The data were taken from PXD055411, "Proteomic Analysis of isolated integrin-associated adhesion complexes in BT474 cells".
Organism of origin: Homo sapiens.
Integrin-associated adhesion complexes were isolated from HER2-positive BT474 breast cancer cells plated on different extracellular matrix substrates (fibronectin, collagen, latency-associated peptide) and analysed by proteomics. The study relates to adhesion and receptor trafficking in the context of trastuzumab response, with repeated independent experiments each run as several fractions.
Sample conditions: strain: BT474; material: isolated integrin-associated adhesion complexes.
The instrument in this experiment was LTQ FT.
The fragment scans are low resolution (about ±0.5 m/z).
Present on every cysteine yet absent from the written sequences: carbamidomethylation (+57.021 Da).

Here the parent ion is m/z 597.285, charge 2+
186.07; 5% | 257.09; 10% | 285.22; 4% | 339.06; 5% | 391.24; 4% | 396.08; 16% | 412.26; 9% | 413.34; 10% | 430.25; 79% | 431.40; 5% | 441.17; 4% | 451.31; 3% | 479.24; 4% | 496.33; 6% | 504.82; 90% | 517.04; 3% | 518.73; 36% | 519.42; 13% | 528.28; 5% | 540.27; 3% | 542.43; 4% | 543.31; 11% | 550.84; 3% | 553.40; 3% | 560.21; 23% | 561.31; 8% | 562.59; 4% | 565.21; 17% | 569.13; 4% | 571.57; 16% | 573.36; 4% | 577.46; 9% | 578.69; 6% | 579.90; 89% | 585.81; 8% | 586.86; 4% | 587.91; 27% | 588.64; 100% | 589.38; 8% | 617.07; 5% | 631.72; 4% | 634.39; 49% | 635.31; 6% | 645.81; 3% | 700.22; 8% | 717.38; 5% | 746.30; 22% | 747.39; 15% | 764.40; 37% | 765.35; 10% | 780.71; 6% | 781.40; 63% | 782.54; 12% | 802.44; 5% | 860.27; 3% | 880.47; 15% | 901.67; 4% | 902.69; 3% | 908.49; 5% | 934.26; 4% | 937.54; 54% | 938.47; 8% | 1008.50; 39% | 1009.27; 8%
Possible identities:
1. GQAGVM(+15.99)GFP(+15.99)GPK(+15.99) (fair)
2. GQAGVM(+15.99)GFPGP(+15.99)K(+15.99) (speculative)
Protein: Collagen alpha-1(I) chain (COL1A1, P02452) | Residues: 575-586 | Species: Homo sapiens | Precursor neutral mass: 1192.555 Da
Peak identities for the first candidate:
186.07	b2
257.09	b3
391.24	y7^2+
396.08	b5-NH3
412.26	y4-H2O
413.34	b5
430.25	y4
431.40	y4 13C
504.82	y10^2+
542.43	b6-H2O
543.31	b6-NH3
560.21	b6
561.31	b6 13C
577.46	y5
588.64	p-H2O^2+
634.39	y6
635.31	y6 13C
746.30	b8-H2O
764.40	b8
765.35	b8 13C
781.40	y7
782.54	y7 13C
880.47	y8
937.54	y9
938.47	y9 13C
1008.50	y10